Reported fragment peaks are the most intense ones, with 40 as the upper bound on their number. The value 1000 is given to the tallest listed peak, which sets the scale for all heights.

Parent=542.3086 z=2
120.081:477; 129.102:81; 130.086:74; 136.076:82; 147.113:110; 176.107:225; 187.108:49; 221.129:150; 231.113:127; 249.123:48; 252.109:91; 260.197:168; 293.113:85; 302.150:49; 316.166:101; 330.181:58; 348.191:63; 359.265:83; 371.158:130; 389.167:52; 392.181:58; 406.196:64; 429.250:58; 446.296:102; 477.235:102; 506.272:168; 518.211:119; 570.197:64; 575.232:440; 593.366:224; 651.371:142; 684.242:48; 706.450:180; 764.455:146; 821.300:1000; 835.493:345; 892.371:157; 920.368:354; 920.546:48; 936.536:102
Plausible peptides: {"FTALYEVIK": "99%"}
Molecular formula: C53H82N10O14 | Theoretical neutral mass: 1082.6012 Da | Precursor error: +1.3 ppm | Explained intensity: 40% | Bond coverage: 7 of 8 | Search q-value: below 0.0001 | Stretches of unproven order: Y5-E6
Ions assigned:
147.11,y1
260.20,y2
359.27,y3
651.37,y5
764.46,y6
835.49,y7
936.54,y8
249.12,b2
129.10,y1-H2O
130.09,y1-NH3
231.11,b2-H2O
302.15,b3-H2O
221.13,a2
348.19,int ALY
392.18,int YEV
406.20,int LYE
477.24,int ALYE
120.08,imm. F
136.08,imm. Y
Probable co-eluting peptide: HNHEGMDVIFSVIK [z=3] - b2 252.11, b3 389.17, y4 446.30, b4 518.21, b5 575.23, y5 593.37, y6 706.45, b7 821.30, b8 920.37, y8 920.55

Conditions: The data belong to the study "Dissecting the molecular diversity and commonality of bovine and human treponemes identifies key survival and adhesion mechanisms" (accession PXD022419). Sample conditions: organism: Treponema phagedenis; material: cell pellet. The enzyme used for digestion was trypsin. Acquisition was done on Q Exactive.